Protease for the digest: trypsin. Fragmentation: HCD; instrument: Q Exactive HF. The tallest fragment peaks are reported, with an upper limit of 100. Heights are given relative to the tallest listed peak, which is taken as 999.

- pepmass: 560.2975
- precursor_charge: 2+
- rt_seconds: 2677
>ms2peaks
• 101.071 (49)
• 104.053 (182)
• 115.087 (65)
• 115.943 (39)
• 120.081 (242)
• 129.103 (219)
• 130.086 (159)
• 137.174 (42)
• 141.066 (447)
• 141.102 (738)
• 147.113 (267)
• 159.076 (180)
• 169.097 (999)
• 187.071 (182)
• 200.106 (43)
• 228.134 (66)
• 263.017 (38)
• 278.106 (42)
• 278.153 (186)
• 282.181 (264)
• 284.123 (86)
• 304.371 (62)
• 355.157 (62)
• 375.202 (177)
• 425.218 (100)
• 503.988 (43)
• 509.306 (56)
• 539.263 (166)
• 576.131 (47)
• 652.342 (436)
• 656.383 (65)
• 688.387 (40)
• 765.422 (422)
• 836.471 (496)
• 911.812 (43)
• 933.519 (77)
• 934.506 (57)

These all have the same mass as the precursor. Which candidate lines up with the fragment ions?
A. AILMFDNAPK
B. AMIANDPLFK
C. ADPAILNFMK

C, sequence ADPAILNFMK.

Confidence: 99%
Marked peaks: y1 (147.113), y2 (278.153), y3 (425.218), y4 (539.263), y5 (652.342), y6 (765.422), y7 (836.471), y8 (933.519), b2 (187.071), b3 (284.123), b4 (355.157), y1-H2O (129.103), y1-NH3 (130.086), a2 (159.076), int(PA-CO) (141.102), int(PA) (169.097), int(LN) (228.134), int(PAI) (282.181), int(LNF) (375.202), int(PAILN) (509.306), imm. M (104.053), imm. F (120.081)